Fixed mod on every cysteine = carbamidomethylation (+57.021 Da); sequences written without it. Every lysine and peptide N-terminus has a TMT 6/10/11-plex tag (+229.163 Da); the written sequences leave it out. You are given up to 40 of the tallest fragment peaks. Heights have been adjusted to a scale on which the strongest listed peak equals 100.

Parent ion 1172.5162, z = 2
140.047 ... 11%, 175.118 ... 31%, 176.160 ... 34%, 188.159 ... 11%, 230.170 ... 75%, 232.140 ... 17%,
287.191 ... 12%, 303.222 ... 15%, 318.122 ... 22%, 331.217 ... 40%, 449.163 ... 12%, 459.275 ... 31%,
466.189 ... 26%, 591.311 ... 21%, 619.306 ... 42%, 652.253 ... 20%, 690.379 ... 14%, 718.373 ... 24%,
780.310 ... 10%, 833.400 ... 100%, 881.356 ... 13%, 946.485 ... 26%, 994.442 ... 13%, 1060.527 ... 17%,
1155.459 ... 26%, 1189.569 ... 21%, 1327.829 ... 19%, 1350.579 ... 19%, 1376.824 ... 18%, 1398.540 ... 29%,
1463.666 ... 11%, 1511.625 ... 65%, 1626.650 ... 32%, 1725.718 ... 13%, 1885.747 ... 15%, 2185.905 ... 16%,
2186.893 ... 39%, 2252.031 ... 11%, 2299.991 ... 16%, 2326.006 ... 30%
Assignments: no ion series assigned
Top hit: none found
Precursor neutral mass: 2343.018 Da

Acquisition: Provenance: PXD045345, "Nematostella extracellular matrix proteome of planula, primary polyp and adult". Sample source (organism): Nematostella vectensis. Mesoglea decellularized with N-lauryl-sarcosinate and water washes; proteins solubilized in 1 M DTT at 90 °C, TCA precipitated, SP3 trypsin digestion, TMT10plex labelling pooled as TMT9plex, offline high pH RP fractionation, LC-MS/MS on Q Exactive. Conditions of this sample: material: decellularized mesoglea (extracellular matrix). Cleavage enzyme: trypsin. Measurements were performed with Q Exactive as the instrument.